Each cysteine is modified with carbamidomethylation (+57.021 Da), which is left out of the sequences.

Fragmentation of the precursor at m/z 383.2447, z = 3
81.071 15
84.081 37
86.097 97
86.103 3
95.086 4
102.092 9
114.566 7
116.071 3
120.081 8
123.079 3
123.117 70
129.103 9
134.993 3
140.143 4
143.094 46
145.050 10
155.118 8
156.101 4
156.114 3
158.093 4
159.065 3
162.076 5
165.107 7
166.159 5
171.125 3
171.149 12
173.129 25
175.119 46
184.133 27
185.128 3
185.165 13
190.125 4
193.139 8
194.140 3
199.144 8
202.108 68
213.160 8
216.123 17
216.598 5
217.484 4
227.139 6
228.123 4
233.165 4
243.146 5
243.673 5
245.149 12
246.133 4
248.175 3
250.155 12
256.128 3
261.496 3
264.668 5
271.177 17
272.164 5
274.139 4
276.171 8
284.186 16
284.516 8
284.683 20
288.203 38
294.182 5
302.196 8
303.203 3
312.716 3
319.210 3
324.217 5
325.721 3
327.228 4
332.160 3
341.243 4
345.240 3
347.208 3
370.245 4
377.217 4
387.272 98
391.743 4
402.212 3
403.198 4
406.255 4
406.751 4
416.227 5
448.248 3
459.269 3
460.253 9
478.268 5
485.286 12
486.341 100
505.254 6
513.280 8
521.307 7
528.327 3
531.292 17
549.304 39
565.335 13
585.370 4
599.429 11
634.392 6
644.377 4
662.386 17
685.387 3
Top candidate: KFTTAIVVLR
Reliability: firm, 99%
Mods: none | Molecular formula: C54H94N14O13 | Theoretical neutral mass: 1146.7125 Da | Share of listed intensity explained: 51% | Bond coverage: 8 of 9 | Protein: ATP synthase subunit b, chloroplastic (atpF, D1J795) | Residues: 112-121 | Residues the ladder does not order: K1-F2
Peak annotations: 84.08 = immonium K-NH3, 86.10 = immonium L/I, 120.08 = immonium F, 158.09 = y1-NH3, 171.15 = internal VV-CO, 175.12 = y1, 185.13 = internal AI, 185.17 = internal IV-CO, 194.14 = y3^2+, 199.14 = internal VV, 213.16 = internal IV, 243.67 = y4^2+, 248.18 = a2, 256.13 = internal TTA-H2O, 271.18 = y2-NH3, 274.14 = internal TTA, 276.17 = b2, 288.20 = y2, 370.25 = y3-NH3, 377.22 = b3, 387.27 = y3, 460.25 = b4-H2O, 478.27 = b4, 486.34 = y4, 521.31 = a5, 531.29 = b5-H2O, 549.30 = b5, 599.43 = y5, 634.39 = a6, 644.38 = b6-H2O, 662.39 = b6

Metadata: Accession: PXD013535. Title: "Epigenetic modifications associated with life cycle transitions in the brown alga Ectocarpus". The sample was taken from Ectocarpus siliculosus. Experimental condition: strain: Ec32; material: histones from isolated nuclei; extract: acid-extracted histones, SDS-PAGE gel band, protease digest. Enzymatic digestion was performed using trypsin. Setup: Q Exactive HF-X, HCD.